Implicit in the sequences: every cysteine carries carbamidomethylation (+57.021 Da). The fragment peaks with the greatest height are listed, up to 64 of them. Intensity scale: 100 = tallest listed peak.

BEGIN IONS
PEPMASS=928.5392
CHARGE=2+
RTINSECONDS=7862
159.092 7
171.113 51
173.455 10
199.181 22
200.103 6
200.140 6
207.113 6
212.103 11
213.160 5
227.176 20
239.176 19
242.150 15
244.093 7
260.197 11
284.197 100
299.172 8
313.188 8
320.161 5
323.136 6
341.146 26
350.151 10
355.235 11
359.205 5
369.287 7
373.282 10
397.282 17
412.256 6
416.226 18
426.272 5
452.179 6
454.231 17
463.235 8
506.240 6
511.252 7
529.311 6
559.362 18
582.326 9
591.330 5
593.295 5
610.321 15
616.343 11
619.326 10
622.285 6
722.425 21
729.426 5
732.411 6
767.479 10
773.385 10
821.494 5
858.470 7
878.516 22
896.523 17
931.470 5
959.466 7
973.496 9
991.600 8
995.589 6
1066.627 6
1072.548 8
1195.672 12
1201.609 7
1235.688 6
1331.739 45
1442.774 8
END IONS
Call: AVILQPNEIGVYWLLK (confidence 0.99)
PTMs: none | Elemental formula: C90H142N20O22 | Explained intensity: 65% | Bond coverage: 11 of 15 | Organism: Fusobacterium nucleatum | Precursor neutral mass: 1855.064 Da | Peptide ends: one end was not made by the enzyme | Stretches of unproven order: A1-V2, P6-E8, L15-K16
Labelled peaks:
Imm-W 159.092
b2 171.113
internal IL-CO 199.181
internal PN 212.103
internal VI 213.160
internal IL 227.176
internal LQ 242.150
internal NE 244.093
y2 260.197
b3 284.197
internal GVY 320.161
internal PNE-H2O 323.136
internal PNE 341.146
internal YW 350.151
internal ILQ 355.235
a4 369.287
y3 373.282
b4 397.282
internal PNEI 454.231
internal YWL 463.235
internal GVYW 506.240
internal PNEIG 511.252
y4 559.362
internal PNEIGV 610.321
y5 722.425
y6 821.494
y7 878.516
y8 991.600
y11 1331.739
y12-NH3 1442.774

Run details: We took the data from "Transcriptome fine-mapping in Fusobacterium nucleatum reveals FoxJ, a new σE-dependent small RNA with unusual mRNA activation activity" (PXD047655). In terms of species, the sample is from Fusobacterium nucleatum subsp. nucleatum ATCC 23726. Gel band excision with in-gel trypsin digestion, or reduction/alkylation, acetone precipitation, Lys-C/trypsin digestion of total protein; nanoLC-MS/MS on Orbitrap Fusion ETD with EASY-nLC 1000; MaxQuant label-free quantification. Experimental condition: strain: ATCC 23726; material: cells; genome: NZ_CP028109.1. The digesting enzyme was trypsin. The instrument in this experiment was Orbitrap Fusion; ions were fragmented by HCD.